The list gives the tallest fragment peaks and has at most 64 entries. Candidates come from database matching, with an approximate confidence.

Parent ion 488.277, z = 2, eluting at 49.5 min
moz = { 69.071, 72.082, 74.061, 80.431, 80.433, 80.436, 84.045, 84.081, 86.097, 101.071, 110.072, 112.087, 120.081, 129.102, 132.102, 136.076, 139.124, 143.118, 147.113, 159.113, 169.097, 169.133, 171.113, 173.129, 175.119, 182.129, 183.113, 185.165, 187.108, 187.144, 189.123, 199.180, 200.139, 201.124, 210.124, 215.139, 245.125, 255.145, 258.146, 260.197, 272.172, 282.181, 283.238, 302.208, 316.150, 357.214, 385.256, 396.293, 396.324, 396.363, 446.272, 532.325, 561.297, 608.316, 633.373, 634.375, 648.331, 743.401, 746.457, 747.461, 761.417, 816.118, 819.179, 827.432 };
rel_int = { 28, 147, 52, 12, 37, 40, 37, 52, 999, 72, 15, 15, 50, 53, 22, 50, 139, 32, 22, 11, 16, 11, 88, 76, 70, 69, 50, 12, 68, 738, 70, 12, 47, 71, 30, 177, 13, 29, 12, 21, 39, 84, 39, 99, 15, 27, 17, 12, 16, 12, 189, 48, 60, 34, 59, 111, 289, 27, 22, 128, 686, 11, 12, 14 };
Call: TILSDLASR, 99%
Modified residues: none
Chemical formula: C41H74N12O15
Calculated mass: 974.5397 Da
Explained intensity: 63%
Bonds covered: 5 of 8
From protein: Septin-7.2 (G4VAK1)
Position in protein: 249-257
Observed mass: 974.539 Da
Annotated peaks: y1 = 175.119 | y4 = 446.272 | y5 = 561.297 | y6 = 648.331 | y7 = 761.417 | b2 = 215.139 | y2-NH3 = 245.125 | y7-H2O = 743.401 | a1 = 74.061 | a2 = 187.144 | internal LS-CO = 173.129 | internal LS-H2O = 183.113 | internal LS = 201.124 | internal LSD = 316.150 | Imm-L/I = 86.097 | Imm-R-NH3 = 112.087

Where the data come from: The sample originates from Schistosoma mansoni. Sample details: material: esophageal fragment; time: adult, 45 days after mouse infection. Enzyme: trypsin.